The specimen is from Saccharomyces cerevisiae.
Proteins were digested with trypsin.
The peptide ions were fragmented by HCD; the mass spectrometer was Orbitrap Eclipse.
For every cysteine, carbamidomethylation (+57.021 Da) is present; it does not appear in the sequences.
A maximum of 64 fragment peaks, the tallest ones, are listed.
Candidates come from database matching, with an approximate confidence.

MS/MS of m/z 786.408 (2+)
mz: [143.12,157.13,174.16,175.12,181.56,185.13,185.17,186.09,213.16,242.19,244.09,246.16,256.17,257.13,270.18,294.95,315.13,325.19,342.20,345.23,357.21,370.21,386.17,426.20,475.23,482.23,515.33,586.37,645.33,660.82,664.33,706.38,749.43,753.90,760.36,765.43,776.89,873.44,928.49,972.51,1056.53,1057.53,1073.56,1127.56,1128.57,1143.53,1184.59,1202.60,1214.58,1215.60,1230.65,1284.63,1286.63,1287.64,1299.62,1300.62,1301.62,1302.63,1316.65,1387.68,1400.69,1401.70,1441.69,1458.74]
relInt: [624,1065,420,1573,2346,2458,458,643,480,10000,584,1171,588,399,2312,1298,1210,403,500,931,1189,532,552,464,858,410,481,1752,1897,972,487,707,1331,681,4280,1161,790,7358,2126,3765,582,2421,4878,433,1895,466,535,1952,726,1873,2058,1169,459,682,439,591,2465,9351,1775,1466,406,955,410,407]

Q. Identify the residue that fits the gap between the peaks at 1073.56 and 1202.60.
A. The interval measures 129.04 and matches glutamate (E), residue mass 129.04.

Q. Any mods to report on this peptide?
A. Yes, the peptide bears acetylation on K10.

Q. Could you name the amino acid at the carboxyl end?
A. Residue: arginine (R).

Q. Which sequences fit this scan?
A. IAANETVIDK[+42.0106]NDAR - almost certain

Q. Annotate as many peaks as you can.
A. immonium K(ac) (143.12), a2 (157.13), y1 (175.12), b2 (185.13), y2 (246.16), b3 (256.17), internal-AAN (257.13), internal-ANE (315.13), b4 (370.21), internal-AANE (386.17), y4 (475.23), b5-17 (482.23), y5 (645.33), y6 (760.36), y7 (873.44), y8 (972.51), y9-17 (1056.53), y9 (1073.56), y10-18 (1184.59), y10 (1202.60), y11-17 (1299.62), y11-17 iso1 (1300.62), y11 (1316.65), y12 (1387.68), y13-17 (1441.69)